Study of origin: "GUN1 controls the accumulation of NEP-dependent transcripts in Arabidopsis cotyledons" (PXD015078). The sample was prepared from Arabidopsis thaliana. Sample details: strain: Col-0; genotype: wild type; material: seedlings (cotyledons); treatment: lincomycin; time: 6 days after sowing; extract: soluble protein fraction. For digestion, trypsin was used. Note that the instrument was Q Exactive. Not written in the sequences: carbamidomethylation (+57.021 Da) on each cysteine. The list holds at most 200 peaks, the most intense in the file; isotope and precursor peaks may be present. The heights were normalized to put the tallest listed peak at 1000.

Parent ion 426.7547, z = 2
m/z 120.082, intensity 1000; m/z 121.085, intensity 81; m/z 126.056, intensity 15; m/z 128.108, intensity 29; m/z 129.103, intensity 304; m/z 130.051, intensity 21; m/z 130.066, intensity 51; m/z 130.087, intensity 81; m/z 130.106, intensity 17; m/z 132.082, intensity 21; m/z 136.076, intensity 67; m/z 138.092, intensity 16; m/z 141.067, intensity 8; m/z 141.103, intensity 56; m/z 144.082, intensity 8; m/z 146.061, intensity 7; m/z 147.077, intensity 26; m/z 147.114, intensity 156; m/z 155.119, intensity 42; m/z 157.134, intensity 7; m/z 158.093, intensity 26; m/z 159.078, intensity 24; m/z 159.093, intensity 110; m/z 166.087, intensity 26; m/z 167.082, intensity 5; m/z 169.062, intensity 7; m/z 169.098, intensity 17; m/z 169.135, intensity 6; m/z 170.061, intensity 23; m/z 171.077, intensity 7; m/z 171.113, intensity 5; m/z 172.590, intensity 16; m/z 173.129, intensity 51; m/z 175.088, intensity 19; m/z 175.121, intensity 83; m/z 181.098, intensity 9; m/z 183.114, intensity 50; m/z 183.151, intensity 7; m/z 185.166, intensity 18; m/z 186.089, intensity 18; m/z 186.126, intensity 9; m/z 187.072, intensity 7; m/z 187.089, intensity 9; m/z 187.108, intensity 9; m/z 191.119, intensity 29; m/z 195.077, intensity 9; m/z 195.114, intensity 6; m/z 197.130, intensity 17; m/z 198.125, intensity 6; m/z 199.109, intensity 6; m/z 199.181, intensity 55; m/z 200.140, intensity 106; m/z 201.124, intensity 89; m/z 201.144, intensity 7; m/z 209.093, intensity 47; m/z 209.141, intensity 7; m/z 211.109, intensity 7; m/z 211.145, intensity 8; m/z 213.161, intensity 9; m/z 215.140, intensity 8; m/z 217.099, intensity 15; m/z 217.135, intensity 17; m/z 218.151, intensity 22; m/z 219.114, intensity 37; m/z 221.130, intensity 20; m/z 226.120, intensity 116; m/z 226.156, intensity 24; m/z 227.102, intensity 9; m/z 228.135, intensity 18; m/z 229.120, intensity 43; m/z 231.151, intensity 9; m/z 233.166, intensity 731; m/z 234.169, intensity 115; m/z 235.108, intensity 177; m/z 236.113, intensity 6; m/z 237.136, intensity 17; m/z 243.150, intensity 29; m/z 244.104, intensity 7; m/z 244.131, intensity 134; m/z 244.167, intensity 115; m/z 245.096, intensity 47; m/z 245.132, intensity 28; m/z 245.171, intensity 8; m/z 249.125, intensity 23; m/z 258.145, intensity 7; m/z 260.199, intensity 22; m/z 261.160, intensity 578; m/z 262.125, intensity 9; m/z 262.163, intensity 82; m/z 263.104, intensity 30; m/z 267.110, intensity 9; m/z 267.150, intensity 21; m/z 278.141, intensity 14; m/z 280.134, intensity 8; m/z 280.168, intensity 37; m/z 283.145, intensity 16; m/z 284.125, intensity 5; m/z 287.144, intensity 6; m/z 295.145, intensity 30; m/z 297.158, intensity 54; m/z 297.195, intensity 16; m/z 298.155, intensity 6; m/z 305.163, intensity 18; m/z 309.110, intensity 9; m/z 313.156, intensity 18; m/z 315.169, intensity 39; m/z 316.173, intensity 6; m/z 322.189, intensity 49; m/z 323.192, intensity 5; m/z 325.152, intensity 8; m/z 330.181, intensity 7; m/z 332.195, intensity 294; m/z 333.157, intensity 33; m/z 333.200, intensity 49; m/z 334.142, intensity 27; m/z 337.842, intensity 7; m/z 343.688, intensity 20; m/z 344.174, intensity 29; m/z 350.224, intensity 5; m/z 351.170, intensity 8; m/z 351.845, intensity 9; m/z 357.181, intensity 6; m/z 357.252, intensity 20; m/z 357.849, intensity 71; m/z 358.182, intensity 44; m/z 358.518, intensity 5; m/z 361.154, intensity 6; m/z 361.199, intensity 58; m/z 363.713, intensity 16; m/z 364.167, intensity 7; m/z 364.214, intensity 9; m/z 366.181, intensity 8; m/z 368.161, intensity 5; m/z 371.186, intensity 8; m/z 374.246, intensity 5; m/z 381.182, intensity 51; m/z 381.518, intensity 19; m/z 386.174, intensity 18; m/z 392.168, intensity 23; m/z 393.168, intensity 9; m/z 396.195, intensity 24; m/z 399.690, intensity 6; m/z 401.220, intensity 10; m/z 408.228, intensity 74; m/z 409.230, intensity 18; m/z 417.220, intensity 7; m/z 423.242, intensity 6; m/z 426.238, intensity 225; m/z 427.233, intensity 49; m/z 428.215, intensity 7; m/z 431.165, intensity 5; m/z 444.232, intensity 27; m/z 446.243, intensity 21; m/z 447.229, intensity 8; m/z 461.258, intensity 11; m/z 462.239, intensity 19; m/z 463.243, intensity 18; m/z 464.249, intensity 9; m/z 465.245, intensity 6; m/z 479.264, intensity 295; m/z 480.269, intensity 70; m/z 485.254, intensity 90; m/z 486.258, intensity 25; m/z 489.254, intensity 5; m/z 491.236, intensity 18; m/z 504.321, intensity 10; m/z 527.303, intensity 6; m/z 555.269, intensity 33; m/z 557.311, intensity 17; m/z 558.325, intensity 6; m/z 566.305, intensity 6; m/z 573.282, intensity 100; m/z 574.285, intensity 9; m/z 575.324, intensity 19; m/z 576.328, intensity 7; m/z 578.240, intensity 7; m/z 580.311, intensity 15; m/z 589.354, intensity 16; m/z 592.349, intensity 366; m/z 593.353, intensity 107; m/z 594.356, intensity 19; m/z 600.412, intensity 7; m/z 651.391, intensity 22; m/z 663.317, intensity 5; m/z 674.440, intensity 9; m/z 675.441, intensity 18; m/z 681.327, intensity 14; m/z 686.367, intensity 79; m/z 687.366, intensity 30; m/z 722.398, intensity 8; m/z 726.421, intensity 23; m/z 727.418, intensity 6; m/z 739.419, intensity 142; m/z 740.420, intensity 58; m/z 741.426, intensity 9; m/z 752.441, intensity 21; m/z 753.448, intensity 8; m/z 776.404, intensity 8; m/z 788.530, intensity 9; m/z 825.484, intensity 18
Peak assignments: y1 +K 147.114; y3 +AN 332.195; y4 +F 479.264; y6 +FL 739.419; b2 +LF 261.160; b3 +L 374.246; b5 +FA 592.349; y1-H2O 129.103; y1-NH3 130.087; y2-NH3 244.131; y3-NH3 315.169; y4-NH3 462.239; y5-NH3 575.324; y6-NH3 722.398; b2-H2O 243.150; a2 233.166; internal AN-CO 158.093; internal AN 186.089; internal FA-CO 191.119; internal FA 219.114; internal FAN 333.157; internal FLF 408.228; internal LFAN 446.243; imm F 120.082; imm F isotope 121.085; a2 isotope 234.169; y2-NH3 isotope 245.132; b2 isotope 262.163; y3-NH3 isotope 316.173; y3 isotope 333.200; internal FLF isotope 409.230; y4 isotope 480.269; y5-NH3 isotope 576.328; b5 isotope 593.353; b5 2nd isotope 594.356; y6 isotope 740.420; y6 2nd isotope 741.426
Assignment: LFLFANK
Confidence in the match: confident, 99%
Calculated mass: 851.4905 Da
Error: +5.1 ppm
Matched intensity: 56%
Cleavages seen: 6 of 6
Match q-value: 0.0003
Order not shown by the fragments: none